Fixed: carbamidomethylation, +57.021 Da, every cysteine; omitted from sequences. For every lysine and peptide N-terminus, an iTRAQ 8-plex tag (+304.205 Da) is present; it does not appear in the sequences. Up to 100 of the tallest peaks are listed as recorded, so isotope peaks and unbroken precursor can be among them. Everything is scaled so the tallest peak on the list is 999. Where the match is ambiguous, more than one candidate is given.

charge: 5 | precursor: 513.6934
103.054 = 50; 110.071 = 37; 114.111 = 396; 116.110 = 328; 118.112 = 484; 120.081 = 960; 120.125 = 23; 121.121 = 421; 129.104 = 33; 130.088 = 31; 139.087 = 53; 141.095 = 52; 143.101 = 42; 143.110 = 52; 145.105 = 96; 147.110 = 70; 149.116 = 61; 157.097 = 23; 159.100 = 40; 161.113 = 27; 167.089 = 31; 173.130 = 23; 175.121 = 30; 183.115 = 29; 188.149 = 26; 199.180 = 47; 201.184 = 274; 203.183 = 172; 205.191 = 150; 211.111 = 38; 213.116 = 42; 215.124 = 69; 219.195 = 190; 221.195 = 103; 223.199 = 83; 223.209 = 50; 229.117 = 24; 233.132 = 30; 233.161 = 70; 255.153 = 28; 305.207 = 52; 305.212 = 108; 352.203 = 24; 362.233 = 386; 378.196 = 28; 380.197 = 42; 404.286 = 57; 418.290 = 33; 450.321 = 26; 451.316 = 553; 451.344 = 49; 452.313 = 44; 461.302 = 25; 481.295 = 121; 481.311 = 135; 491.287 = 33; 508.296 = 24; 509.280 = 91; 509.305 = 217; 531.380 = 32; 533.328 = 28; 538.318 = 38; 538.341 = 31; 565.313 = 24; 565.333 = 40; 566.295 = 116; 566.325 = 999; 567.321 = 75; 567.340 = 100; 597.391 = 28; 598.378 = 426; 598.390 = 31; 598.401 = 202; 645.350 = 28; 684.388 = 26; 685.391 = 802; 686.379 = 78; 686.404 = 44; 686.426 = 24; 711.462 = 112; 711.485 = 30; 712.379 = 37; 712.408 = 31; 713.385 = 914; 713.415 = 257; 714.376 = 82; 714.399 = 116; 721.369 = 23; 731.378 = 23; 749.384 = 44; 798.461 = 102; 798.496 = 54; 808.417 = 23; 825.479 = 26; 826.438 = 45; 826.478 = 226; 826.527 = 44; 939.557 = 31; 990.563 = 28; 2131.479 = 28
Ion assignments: immonium H (110.071); reporter ion (114.111); reporter ion (116.110); reporter ion (118.112); reporter ion (121.121); intact tag (305.212); b1 (404.286); y1 (451.316); b2 (533.328); y2 (598.390); y3 (711.462); b11^2 (721.369); b4-18 (731.378); b4 (749.384); y4 (798.496)
Rank 1: VETDLAGHGQEVLISLFK (fairly high, 90%)
Mods: only the fixed ones; Elemental formula: C102[13C]14H190N28[15N]2O34; Calculated monoisotopic mass: 2563.4471 Da; Precursor mass error: -6.4 ppm; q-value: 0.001; From protein: Myoglobin (GLNG, M3WCL7); Location: 18-35; Observed mass: 2563.431 Da

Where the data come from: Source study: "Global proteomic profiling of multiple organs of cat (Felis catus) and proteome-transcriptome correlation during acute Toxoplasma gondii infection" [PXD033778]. Species of origin: Felis catus. The sample: time: 7 days post-infection. Peptides were generated by digestion with trypsin. Instrument | TripleTOF 5600.